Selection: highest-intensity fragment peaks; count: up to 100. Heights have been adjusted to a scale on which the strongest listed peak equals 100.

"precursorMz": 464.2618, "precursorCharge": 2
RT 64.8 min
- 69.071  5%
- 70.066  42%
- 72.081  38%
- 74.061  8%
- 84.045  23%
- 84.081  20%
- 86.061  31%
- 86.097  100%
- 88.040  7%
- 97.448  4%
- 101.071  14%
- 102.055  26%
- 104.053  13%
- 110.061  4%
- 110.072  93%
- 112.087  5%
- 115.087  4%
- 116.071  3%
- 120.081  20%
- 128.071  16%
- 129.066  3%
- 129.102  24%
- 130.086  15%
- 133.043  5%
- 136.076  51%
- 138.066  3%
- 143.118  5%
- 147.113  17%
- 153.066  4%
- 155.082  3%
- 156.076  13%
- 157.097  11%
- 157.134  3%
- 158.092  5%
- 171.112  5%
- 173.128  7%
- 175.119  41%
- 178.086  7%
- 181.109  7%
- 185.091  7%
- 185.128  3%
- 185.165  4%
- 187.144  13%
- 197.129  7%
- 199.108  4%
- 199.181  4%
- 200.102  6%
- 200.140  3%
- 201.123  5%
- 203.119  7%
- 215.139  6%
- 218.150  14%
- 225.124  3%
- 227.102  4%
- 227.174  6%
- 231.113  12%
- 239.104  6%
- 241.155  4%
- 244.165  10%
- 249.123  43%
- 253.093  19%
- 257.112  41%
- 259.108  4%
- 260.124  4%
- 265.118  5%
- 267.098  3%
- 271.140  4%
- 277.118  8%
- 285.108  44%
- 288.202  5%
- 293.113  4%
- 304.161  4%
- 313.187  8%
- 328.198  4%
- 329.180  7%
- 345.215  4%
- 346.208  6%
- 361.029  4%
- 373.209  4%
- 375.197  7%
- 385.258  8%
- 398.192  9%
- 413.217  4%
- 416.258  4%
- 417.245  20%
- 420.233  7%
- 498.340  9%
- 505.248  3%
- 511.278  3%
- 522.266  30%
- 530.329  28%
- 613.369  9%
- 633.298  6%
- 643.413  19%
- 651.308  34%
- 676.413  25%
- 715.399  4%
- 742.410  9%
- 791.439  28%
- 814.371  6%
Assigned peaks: 147.113 y1 | 218.150 y2 | 346.208 y3 | 417.245 y4 | 530.329 y5 | 643.413 y6 | 285.108 b2 | 398.192 b3 | 511.278 b4 | 129.102 y1-H2O | 130.086 y1-NH3 | 200.140 y2-H2O | 201.123 y2-NH3 | 328.198 y3-H2O | 329.180 y3-NH3 | 267.098 b2-H2O | 128.071 a1 | 257.112 a2 | 271.140 int(AQA) | 313.187 int(LAQ) | 84.045 immonium E-H2O | 84.081 immonium K-NH3 | 86.097 immonium L/I | 101.071 immonium Q | 102.055 immonium E
First choice: [Delta:H(2)C(2)]-EEILAQAK
Estimated confidence: 0.90
Modified residues: an acetaldehyde adduct on the N-terminus
Monoisotopic mass: 926.5073 Da
Mass error: +1.9 ppm
Share of listed intensity explained: 36%
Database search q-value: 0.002
Source protein: Myosin-9 (Myh9, Q8VDD5)
Observed mass: 926.509 Da
Order not fixed by the main ion series: E1-E2

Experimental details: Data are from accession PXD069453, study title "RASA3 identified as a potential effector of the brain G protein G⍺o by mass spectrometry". Sample species: Mus musculus. Recorded for this sample: material: whole brain lysate immunoprecipitate; treatment: anti-Gαo IP, GTPγS; dose: 100 µM nucleotide; extract: gel plug in-gel tryptic digest. Proteolysis: trypsin. The instrument was Q Exactive Plus, and the fragmentation method was HCD.